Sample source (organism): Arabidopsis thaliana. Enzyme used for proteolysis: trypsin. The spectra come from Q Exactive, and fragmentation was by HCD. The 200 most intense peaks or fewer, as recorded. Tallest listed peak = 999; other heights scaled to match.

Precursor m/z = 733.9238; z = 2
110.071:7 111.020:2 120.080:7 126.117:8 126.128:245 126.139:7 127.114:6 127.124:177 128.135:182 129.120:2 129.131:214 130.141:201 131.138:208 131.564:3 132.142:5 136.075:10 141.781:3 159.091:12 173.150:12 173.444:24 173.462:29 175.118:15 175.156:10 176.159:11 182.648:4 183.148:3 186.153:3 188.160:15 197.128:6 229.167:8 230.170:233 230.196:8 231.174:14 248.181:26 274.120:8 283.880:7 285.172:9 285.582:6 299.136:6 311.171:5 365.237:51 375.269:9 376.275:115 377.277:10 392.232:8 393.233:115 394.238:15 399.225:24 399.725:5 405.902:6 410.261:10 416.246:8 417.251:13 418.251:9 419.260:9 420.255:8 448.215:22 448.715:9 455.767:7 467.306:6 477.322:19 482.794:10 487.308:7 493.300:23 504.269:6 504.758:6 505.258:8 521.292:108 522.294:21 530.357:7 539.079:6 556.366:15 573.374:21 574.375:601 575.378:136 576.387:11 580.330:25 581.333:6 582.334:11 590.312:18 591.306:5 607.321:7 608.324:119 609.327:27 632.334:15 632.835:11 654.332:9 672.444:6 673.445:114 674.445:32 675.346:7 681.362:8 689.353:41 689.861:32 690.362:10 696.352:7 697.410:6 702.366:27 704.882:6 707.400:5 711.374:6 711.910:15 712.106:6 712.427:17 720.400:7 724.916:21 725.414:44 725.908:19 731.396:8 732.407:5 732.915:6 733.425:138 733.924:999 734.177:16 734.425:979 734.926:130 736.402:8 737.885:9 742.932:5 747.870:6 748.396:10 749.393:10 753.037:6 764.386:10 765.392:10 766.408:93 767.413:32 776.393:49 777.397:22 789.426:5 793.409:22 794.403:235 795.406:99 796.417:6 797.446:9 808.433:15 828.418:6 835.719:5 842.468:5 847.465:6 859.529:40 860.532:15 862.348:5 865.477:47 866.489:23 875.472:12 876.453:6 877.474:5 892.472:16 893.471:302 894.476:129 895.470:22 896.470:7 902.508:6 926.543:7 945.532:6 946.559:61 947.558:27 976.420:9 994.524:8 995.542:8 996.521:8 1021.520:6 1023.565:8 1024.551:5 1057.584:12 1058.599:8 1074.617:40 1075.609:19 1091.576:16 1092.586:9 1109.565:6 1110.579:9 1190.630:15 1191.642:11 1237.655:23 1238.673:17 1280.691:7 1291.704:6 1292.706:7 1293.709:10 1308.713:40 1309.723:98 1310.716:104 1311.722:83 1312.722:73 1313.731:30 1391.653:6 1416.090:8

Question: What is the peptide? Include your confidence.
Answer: (tmt)-YQSWVPTK(tmt)
ID confidence: 0.99

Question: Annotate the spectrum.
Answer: tag reporter = 126.117; tag reporter = 126.128; tag reporter = 127.124; tag reporter = 128.135; tag reporter = 129.131; tag reporter = 130.141; tag reporter = 131.138; tag reporter isotope = 132.142; immonium Y = 136.075; immonium W = 159.091; int VP = 197.128; intact tag = 230.170; intact tag isotope = 231.174; int SW = 274.120; a1+ = 365.237; y1+ = 376.275; y1+ isotope = 377.277; b1+ = 393.233; b1+ isotope = 394.238; y2+ = 477.322; a2+ = 493.300; b2-NH3+ = 504.269; b2+ = 521.292; b2+ isotope = 522.294; y3-H2O+ = 556.366; y3+ = 574.375; y3+ isotope = 575.378; y3+ 2nd isotope = 576.387; a3+ = 580.330; a3+ isotope = 581.333; b3-H2O+ = 590.312; b3+ = 608.324; b3+ isotope = 609.327; y4+ = 673.445; y4+ isotope = 674.445; p-H2O++ = 724.916; p-NH3++ = 725.414; p++ = 733.924; p++ isotope = 734.425; p++ 2nd isotope = 734.926; a4+ = 766.408; a4+ isotope = 767.413; b4-H2O+ = 776.393; b4-H2O+ isotope = 777.397; b4+ = 794.403; b4+ isotope = 795.406; y5+ = 859.529; y5+ isotope = 860.532; a5+ = 865.477; a5+ isotope = 866.489; b5-NH3+ = 876.453; b5+ = 893.471; b5+ isotope = 894.476; y6+ = 946.559; y6+ isotope = 947.558; y7-NH3+ = 1057.584; y7+ = 1074.617; b7+ = 1091.576; b7+ isotope = 1092.586

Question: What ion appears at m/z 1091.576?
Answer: The annotation at m/z 1091.576 is b7+, which stands for the first 7 residues (YQSWVPT), charge 1+.

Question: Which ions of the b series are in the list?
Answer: b1, b2, b3, b4, b5 and b7.

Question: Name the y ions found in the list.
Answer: y1, y2, y3, y4, y5, y6 and y7.

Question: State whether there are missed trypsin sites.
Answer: Missed cleavages: none.